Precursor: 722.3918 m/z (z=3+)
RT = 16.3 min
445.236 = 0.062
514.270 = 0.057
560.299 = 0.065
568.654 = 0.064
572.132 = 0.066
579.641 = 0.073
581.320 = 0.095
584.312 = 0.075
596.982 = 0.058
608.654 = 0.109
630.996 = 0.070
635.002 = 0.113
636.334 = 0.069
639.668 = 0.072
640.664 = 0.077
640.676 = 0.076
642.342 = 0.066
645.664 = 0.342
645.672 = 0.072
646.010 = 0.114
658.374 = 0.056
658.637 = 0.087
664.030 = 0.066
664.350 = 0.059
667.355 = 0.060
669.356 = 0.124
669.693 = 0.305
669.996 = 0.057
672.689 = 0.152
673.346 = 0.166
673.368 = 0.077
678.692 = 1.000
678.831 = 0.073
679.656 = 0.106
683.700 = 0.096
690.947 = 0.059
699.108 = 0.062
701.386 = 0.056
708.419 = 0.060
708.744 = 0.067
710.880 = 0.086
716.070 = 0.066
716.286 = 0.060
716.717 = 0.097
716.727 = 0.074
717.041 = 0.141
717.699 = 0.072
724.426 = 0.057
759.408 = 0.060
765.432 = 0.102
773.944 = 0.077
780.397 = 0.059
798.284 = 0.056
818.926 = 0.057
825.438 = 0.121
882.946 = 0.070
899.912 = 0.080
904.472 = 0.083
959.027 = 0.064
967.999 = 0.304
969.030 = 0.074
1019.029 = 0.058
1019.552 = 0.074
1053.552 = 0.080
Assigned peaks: 759.41 (b12^2) | 968.00 (b16^2) | 716.72 (precursor-NH3^3)
Match: RKAQEVTRKYQEMTGQVL (low, 60%)

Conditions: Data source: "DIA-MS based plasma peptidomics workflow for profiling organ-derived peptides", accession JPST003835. organism=Mus musculus. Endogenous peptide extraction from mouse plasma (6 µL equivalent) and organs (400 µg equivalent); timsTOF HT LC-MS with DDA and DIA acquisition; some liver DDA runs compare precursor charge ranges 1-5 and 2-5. Sample conditions: material: liver; extract: endogenous peptide extract. The peptides under study were measured in the absence of a protease digestion step. MS instrument: timsTOF HT.